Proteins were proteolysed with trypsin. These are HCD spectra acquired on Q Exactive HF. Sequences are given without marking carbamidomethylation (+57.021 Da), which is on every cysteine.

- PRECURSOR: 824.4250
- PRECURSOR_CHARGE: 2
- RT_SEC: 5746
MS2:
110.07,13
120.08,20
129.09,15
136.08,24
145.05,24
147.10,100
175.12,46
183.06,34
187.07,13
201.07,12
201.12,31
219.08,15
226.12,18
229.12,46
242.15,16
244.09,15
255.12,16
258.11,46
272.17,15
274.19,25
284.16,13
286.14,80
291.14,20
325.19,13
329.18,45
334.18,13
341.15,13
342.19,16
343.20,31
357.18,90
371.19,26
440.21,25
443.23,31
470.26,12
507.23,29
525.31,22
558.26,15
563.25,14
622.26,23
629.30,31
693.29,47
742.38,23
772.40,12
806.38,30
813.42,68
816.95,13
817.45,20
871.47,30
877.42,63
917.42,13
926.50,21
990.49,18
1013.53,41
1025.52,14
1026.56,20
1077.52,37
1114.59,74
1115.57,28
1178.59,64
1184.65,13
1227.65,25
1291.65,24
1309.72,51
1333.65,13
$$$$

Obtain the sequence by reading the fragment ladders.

Taking the precursor at m/z 824.4250 with its charge of 2+, we get a neutral mass of 1646.835 Da.

y ladder (C-terminus first), start = water + proton (19.018):
y1 175.12: +156.10 = R
y? 507.23: +332.11 = an unresolved gap
y? 622.26: +115.03 = D
y? 693.29: +71.03 = A
y? 806.38: +113.09 = L/I
y? 877.42: +71.04 = A
y? 990.49: +113.07 = L/I
y? 1077.52: +87.03 = S
y? 1291.65: +214.13 = a gap that fits L/I + T (order open)
Subtract the last y ion from the whole peptide (MH+): 356.19 = an unresolved gap

Stepping through the b ions from the N-terminus, beginning from a proton (1.007):
b2 229.12: +228.11 = a gap that fits D + L/I, or E + V, or M + P (order open)
b3 286.14: +57.02 = G
b4 357.18: +71.04 = A
b5 470.26: +113.08 = L/I

The complement of y 1077.52 lies 101.07 from b 470.26: T

These steps get as far as [228.11 Da]GALTSLALAD[332.11 Da]R, leaving the gaps open. L stands for leucine or isoleucine, which have the same mass.

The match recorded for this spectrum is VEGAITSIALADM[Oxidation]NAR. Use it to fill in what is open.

228.11 = VE (calculated 228.111)
332.11 = M[Oxidation]NA (calculated 332.115)
Whole peptide: calculated 1646.830 Da, measured 1646.835.

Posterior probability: 99%
Fragment matches:
175.12	y1
201.12	a2
229.12	b2
242.15	internal GAI
258.11	internal EGA
286.14	b3
329.18	a4
343.20	internal GAIT
357.18	b4
371.19	internal EGAI
443.23	y4-CH4SO
470.26	b5
507.23	y4
558.26	y5-CH4SO
622.26	y5
629.30	y6-CH4SO
693.29	y6
742.38	y7-CH4SO
806.38	y7
813.42	y8-CH4SO
877.42	y8
926.50	y9-CH4SO
990.49	y9
1013.53	y10-CH4SO
1077.52	y10
1178.59	y11
1291.65	y12